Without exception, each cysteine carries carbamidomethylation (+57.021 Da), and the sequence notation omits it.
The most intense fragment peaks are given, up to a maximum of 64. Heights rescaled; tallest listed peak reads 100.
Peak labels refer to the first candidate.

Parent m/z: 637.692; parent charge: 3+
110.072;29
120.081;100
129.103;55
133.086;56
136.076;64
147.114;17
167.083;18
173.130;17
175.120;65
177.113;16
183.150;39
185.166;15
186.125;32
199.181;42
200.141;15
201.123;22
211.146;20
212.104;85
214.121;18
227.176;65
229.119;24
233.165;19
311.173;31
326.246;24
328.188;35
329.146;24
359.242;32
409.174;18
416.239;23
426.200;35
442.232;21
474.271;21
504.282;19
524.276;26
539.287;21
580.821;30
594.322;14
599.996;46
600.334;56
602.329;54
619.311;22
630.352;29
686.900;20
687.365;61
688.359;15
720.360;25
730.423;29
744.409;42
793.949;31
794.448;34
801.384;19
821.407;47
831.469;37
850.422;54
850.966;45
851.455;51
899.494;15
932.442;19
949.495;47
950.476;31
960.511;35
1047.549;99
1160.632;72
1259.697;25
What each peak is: 175.120 y1; 183.150 a2; 211.146 b2; 311.173 PNV internal; 326.246 LVL internal; 328.188 VDL internal; 329.146 NVD internal; 359.242 y3; 416.239 y7++; 426.200 PNVD internal; 442.232 NVDL internal; 474.271 y4; 524.276 y9++; 539.287 b5; 580.821 y10++; 599.996 y16+++; 600.334 y16+++ 13C; 602.329 y5; 630.352 y11++; 686.900 y12++; 730.423 y6; 744.409 y13++; 793.949 y14++; 794.448 y14++ 13C; 831.469 y7; 850.966 y15++; 899.494 y16++; 960.511 y8; 1047.549 y9; 1160.632 y10; 1259.697 y11
Candidate: LPNVDLVLSQ[Deamidated]TKQDIAR
Reliability: very strong, 99%
Theoretical neutral mass: 1910.0473 Da
Backbone bonds with an ion: 15 of 16
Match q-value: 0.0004
Measured neutral mass: 1910.054 Da

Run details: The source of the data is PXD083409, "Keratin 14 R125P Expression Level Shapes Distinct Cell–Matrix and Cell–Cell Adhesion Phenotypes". Derived from Homo sapiens. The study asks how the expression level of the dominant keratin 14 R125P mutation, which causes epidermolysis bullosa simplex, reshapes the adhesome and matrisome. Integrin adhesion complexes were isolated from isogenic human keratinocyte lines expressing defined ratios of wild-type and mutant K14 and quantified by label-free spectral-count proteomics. Conditions of this sample: material: integrin adhesion complexes from keratinocytes; time: 72 h culture; extract: DTBP-crosslinked integrin adhesion complex isolation, in-gel trypsin digestion. The digestion used trypsin. Acquired on Q Exactive HF.